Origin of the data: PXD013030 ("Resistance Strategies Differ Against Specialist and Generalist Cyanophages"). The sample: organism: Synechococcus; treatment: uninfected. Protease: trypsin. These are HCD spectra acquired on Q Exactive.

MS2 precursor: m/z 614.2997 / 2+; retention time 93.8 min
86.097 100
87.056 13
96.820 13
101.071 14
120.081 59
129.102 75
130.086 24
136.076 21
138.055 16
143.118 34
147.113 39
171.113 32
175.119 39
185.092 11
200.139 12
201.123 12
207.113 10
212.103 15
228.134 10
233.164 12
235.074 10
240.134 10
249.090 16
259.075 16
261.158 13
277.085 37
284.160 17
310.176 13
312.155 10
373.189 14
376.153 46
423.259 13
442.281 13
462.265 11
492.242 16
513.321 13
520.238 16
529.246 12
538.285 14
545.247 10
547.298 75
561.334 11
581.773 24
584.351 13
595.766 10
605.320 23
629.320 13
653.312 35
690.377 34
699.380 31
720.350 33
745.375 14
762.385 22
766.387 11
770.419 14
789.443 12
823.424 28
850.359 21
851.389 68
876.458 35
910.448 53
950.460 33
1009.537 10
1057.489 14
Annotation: 86.10 = L/I immonium; 129.10 = y1-18; 130.09 = y1-17; 136.08 = Y immonium; 143.12 = a2; 147.11 = y1; 171.11 = b2; 310.18 = y2; 423.26 = y3; 520.24 = y9-18^2; 529.25 = y9^2; 538.29 = y4; 653.31 = y5; 823.42 = y7; 910.45 = y8; 1057.49 = y9
Best candidate: VAM(+15.99)SGLN(+0.98)DLYK [firm]
Modified residues: oxidation on M3 and deamidation on N7
Chemical formula: C53H86N12O19S
Theoretical neutral mass: 1226.5853 Da
Mass error: -0.4 ppm
Intensity explained: 34%
Cleavages seen: 8 of 10
Precursor neutral mass: 1226.585 Da
Stretches of unproven order: V1-A2, G5-L6